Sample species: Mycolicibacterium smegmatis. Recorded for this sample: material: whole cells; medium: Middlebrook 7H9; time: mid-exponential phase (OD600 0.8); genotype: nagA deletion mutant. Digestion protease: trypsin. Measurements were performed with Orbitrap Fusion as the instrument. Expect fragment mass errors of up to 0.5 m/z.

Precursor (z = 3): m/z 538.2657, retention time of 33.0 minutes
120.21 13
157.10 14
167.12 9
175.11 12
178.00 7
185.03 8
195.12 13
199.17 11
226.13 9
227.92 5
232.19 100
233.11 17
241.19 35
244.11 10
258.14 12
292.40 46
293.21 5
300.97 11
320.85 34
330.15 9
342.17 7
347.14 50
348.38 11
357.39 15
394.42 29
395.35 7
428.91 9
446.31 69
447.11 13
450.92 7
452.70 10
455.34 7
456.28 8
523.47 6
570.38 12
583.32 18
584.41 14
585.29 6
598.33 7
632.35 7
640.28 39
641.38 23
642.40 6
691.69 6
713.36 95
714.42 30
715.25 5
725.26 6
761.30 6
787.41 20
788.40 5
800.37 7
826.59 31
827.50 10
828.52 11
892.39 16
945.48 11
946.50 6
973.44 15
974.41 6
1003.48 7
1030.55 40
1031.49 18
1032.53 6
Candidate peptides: {"TRPQDDLFGHVN(deam)GR": 0.98}
Modified residues: deamidation on N12
Theoretical neutral mass: 1611.7754 Da
Mass error: -0.1 ppm
Intensity explained: 68%
Bond coverage: 10 of 13
Protein match: PgPepO oligopeptidase Metallo peptidase MEROPS family M13 (MSMEI_0227, I7FCS2)
Residues: 27-40
Stretches of unproven order: T1-R2, P3-D5
Annotation: {"y2": 232.19, "b6": 713.36, "y4": 446.31, "y3": 347.14, "y5(2+)": 292.40, "b9": 1030.55, "y6": 640.28, "b2-NH3": 241.19, "y6(2+)": 320.85, "b6+i": 714.42, "y7(2+)": 394.42, "y7": 787.41, "b9+i": 1031.49, "y5": 583.32, "b6(2+)": 357.39, "b8": 973.44, "y1-H2O": 157.10, "imm(F)": 120.21, "b2": 258.14, "y1": 175.11, "y8(3+)": 300.97, "y12(3+)": 452.70, "y3-NH3": 330.15, "a4": 455.34, "y8(2+)": 450.92, "b5": 598.33, "b8+i": 974.41, "y7+i": 788.40}